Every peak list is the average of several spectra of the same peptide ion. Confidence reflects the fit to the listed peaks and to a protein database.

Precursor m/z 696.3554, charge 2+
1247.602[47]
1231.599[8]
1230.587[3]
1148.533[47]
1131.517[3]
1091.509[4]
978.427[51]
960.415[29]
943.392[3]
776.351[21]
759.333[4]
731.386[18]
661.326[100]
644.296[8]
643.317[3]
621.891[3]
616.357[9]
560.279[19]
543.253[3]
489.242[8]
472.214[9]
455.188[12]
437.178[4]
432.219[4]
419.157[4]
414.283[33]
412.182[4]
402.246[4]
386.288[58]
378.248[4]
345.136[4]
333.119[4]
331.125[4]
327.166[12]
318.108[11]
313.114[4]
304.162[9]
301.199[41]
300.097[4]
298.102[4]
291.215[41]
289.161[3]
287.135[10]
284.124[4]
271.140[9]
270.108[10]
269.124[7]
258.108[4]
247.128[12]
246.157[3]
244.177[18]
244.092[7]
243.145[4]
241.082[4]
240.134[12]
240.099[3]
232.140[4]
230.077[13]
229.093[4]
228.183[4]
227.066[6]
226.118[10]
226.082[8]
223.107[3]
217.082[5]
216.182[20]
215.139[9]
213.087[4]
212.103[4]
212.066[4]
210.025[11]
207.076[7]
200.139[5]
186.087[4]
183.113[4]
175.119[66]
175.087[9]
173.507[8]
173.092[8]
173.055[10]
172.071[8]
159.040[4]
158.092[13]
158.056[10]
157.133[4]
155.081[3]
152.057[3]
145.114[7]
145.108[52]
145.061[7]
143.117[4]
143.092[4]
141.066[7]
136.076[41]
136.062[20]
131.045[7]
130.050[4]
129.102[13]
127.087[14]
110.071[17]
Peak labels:
175.12 → y1 +R
304.16 → y2 +E
432.22 → y3 +Q
489.24 → y4 +G
560.28 → y5 +A
661.33 → y6 +T
776.35 → y7 +D
978.43 → y8 +W(ox)
1091.51 → y9 +I
1148.53 → y10 +G
244.18 → b1 +(itraq4)-V
301.20 → b2 +G
414.28 → b3 +I
616.36 → b4 +W(ox)
731.39 → b5 +D
158.09 → y1-NH3
287.14 → y2-NH3
472.21 → y4-NH3
543.25 → y5-NH3
643.32 → y6-H2O
644.30 → y6-NH3
759.33 → y7-NH3
960.42 → y8-H2O
216.18 → a1
386.29 → a3
155.08 → int. TA-H2O
173.09 → int. TA
186.09 → int. GQ
217.08 → int. DT
240.10 → int. QE-H2O
258.11 → int. QE
318.11 → int. W(ox)D
345.14 → int. DTAG
419.16 → int. W(ox)DT
145.11 → tag ion
Possible sequences:
  (itraq4)-VGIW(ox)DTAGQER [99%]
Modified residues: an iTRAQ 4-plex tag on the N-terminus and oxidation on W4 | Chemical formula: C57[13C]3H94N17[15N]O20 | Theoretical neutral mass: 1390.6963 Da | Share of listed intensity explained: 56% | Bonds covered: 10 of 10

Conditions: The material is from Plasmodium falciparum. Fragmentation | HCD.